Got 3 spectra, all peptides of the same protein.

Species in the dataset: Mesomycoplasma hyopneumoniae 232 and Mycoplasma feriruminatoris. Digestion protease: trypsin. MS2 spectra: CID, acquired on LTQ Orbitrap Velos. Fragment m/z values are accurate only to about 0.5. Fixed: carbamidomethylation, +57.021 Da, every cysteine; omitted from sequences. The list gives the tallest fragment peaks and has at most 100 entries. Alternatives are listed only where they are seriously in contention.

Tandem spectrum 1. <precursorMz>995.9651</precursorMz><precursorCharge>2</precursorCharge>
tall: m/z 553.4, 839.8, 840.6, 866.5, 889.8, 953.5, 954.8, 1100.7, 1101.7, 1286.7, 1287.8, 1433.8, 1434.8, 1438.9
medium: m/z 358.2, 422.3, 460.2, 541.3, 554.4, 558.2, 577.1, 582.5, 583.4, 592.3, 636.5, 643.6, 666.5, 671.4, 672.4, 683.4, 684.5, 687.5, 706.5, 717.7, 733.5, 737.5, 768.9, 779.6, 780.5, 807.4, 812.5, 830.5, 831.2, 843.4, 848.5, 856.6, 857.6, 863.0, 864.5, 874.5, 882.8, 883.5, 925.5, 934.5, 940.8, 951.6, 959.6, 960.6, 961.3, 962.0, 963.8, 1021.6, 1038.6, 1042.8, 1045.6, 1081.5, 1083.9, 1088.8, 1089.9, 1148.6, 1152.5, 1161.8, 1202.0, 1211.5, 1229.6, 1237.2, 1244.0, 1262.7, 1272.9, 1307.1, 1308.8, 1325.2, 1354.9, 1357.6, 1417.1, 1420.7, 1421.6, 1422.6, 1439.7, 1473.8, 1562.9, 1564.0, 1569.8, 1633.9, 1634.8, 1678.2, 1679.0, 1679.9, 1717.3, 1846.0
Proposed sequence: NENAEFGEFSSLIMFQK [99%]
Matched peaks: y11 (1286.7) | y8 (953.5) | y12 (1433.8) | y9 (1100.7) | y11+i (1287.8) | y7 (866.5) | y4 (553.4) | y12+i (1434.8) | y9+i (1101.7) | b13 (1438.9) | y13+i (1564.0) | y5 (666.5) | y13 (1562.9) | y10 (1229.6) | y15²⁺ or b8-NH3 (874.5) | y3 (422.3) | y6 (779.6) | b13-NH3 (1421.6) | y14 (1633.9) | y12²⁺ (717.7) | b13+i (1439.7) | b14 (1569.8) | b13-NH3+i (1422.6) | b9 (1038.6) | y4+i (554.4) | b5-NH3 (541.3) | y7-H2O (848.5) | b5 (558.2) | y14+i (1634.8) | b3 (358.2) | b13-H2O (1420.7)

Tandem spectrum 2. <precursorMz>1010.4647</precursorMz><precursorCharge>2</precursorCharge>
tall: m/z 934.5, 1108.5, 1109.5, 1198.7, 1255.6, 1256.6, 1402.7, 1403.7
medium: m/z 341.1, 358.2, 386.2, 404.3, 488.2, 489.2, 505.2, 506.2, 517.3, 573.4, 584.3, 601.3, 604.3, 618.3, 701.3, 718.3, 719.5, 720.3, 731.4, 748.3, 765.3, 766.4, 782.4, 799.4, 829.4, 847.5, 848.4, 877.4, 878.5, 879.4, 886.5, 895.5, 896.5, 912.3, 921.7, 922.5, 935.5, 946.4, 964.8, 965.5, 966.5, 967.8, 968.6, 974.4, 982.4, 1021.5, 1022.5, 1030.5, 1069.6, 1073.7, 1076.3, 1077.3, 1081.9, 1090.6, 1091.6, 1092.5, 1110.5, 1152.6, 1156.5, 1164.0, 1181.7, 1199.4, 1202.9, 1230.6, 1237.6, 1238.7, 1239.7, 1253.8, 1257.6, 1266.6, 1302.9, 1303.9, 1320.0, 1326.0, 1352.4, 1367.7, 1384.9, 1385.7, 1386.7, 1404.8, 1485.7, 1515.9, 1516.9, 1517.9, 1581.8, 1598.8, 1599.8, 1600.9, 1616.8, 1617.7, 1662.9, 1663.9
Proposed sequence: NNEFIFFSSSENSIEQK [99%]
Matched peaks: y10 (1108.5) | y12 (1402.7) | y11 (1255.6) | y12+i (1403.7) | y10+i (1109.5) | y11+i (1256.6) | y8 (934.5) | y9 (1021.5) | b7-NH3 (895.5) | y13 (1515.9) | y7 (847.5) | y13+i (1516.9) | y6 (718.3) | b4 (505.2) | b5 (618.3) | b6-NH3 (748.3) | y12-NH3 (1385.7) | b5-NH3 (601.3) | y8+i (935.5) | b6 (765.3) | y5 (604.3) | y3-H2O (386.2) | y11-H2O (1237.6) | b8-NH3 (982.4) | y12-NH3+i (1386.7) | y3 (404.3) | y14 (1662.9) | b14+i (1617.7) | y11-H2O+i (1238.7) | y9+i (1022.5) | y4 (517.3) | b4-NH3 (488.2) | b14 (1616.8) | y6+i (719.5) | b14-NH3 (1599.8) | b3 (358.2) | y10-H2O (1090.6) | b3-NH3 (341.1) | y7-H2O (829.4) | b10-NH3 (1156.5) | b14-H2O (1598.8) | b14-NH3+i (1600.9) | y7+i (848.4) | b13-H2O (1485.7) | y6-NH3 (701.3) | b6+i (766.4) | b4+i (506.2)

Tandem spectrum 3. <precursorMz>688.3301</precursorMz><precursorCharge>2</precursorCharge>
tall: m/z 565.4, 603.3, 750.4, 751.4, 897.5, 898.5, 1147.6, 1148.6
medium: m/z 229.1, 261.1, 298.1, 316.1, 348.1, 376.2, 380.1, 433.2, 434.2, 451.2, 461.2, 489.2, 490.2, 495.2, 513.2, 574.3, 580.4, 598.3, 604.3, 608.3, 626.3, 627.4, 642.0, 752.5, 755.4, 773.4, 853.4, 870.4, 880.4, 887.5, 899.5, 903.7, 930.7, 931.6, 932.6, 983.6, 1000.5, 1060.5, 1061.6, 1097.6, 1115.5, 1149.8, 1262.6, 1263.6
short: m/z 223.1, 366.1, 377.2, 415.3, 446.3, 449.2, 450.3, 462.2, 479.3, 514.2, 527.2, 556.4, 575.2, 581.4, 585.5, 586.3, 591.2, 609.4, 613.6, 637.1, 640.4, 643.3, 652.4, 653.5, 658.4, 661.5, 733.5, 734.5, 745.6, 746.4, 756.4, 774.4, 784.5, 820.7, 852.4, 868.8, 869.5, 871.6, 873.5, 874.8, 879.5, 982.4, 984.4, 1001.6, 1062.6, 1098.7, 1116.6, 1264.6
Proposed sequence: IDSYFFNLDNK [99%]
Matched peaks: y6 (750.4) | y7 (897.5) | y7+i (898.5) | y9 (1147.6) | y5 (603.3) | y9-H2O²⁺ (565.4) | y6+i (751.4) | y9+i (1148.6) | y5+i (604.3) | y3 (376.2) | y8 (1060.5) | b4-H2O (461.2) | y2 (261.1) | y4 (489.2) | b5 (626.3) | b5-H2O (608.3) | b3 (316.1) | b9 (1115.5) | b2 (229.1) | a5 (598.3) | b8 (1000.5) | y10 (1262.6) | b3-H2O (298.1) | b6 (773.4) | b6-H2O (755.4) | b7-NH3 (870.4) | y10+i (1263.6) | b7 (887.5) | y7-NH3 (880.4) | b9-H2O (1097.6) | a4 (451.2) | b5+i (627.4) | b9-H2O+i (1098.7) | y3+i (377.2) | b4 (479.3) | b8+i (1001.6) | b4-H2O+i (462.2) | b7-NH3+i (871.6) | y7-H2O (879.5) | b9+i (1116.6) | b8-H2O (982.4) | b5-H2O+i (609.4) | b6-H2O+i (756.4) | b6+i (774.4)

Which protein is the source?
Membrane insertase YidC/Oxa/ALB C-terminal domain-containing protein (mhp697, Q5ZZL1, Mesomycoplasma hyopneumoniae).

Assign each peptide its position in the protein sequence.
NENAEFGEFSSLIMFQK (126-142), NNEFIFFSSSENSIEQK (155-171), IDSYFFNLDNK (224-234).

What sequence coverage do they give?
Out of 609 residues, 45; that is 7%.